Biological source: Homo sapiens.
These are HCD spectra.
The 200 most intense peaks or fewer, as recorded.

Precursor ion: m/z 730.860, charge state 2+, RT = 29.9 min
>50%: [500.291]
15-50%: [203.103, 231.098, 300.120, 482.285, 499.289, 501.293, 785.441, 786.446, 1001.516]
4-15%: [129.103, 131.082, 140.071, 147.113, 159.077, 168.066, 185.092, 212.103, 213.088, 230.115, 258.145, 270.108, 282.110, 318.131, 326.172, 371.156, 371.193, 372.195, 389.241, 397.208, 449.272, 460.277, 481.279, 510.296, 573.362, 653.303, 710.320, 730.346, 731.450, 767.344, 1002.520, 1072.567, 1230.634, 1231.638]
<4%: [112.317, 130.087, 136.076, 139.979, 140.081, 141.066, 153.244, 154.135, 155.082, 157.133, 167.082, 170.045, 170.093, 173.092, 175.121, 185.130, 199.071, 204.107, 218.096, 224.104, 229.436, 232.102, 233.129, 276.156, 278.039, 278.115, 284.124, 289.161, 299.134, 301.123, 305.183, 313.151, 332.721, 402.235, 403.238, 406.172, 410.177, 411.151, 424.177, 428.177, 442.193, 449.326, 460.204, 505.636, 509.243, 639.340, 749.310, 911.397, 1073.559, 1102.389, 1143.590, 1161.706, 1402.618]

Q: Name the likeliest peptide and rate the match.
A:
#1 TESAASEPDIAIEK: 99%

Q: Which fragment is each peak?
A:
785.44	y7
203.10	a2
231.10	b2
300.12	b3-H2O
1001.52	y9
786.45	y7 M+1
573.36	y5
213.09	b2-H2O
460.28	y4
1002.52	y9 M+1
326.17	PDI internal
129.10	y1-H2O
212.10	SAA-H2O internal
397.21	PDIA internal
258.15	y2-H2O
1230.63	y12
230.12	SAA internal
389.24	y3
318.13	b3
371.16	b4-H2O
1231.64	y12 M+1
147.11	y1
510.30	PDIAI internal
301.12	b3-H2O M+1
442.19	b5-H2O
276.16	y2
639.34	PDIAIE internal
1143.59	y11
130.09	y1-NH3
232.10	b2 M+1
204.11	a2 M+1
460.20	b5

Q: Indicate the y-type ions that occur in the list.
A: y1, y2, y3, y4, y5, y7, y9, y11 and y12.

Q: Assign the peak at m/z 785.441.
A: For m/z 785.441, the assignment is y7: the last 7 residues (PDIAIEK), charge 1+.

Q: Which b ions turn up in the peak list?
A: b2, b3 and b5.

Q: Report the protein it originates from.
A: Tigger transposable element-derived protein 6 (TIGD6, Q17RP2), residues 387 to 400.